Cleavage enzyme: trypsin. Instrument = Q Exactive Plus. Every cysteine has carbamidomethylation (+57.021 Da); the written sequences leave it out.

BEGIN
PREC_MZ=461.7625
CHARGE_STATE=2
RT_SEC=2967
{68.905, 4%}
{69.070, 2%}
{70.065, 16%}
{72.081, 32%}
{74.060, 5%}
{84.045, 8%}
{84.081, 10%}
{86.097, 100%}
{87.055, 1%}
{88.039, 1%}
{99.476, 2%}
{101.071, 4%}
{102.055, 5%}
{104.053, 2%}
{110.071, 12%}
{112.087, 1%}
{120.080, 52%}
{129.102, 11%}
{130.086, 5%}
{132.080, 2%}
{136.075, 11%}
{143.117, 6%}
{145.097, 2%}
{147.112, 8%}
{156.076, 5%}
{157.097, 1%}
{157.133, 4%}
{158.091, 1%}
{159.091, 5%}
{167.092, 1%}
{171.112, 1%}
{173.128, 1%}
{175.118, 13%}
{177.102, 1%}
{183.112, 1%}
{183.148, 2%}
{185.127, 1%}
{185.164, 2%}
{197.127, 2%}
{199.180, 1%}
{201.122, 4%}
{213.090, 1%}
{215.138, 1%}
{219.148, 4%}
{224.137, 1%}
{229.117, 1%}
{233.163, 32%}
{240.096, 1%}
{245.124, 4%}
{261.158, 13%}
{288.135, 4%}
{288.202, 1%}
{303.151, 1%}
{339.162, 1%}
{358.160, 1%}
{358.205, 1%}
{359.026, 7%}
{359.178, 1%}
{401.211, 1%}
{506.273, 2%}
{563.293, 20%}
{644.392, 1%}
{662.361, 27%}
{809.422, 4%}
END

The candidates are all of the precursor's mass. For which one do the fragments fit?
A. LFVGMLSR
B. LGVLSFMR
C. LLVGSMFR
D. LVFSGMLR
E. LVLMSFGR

Candidate A. Matched b and y fragment ions: 6 for A, 3 for B, 2 for C, 4 for D and 2 for E.

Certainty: secure, 99%
Labelled peaks: 175.12 (y1+); 506.27 (y4+); 563.29 (y5+); 662.36 (y6+); 809.42 (y7+); 261.16 (b2+); 158.09 (y1-NH3+); 245.12 (y2-NH3+); 358.21 (y3-NH3+); 233.16 (a2+); 129.10 (int. VG-CO); 157.10 (int. VG); 173.13 (int. LS-CO); 183.11 (int. LS-H2O); 201.12 (int. LS); 288.14 (int. VGM); 72.08 (imm. V); 86.10 (imm. L/I); 104.05 (imm. M); 112.09 (imm. R-NH3); 120.08 (imm. F)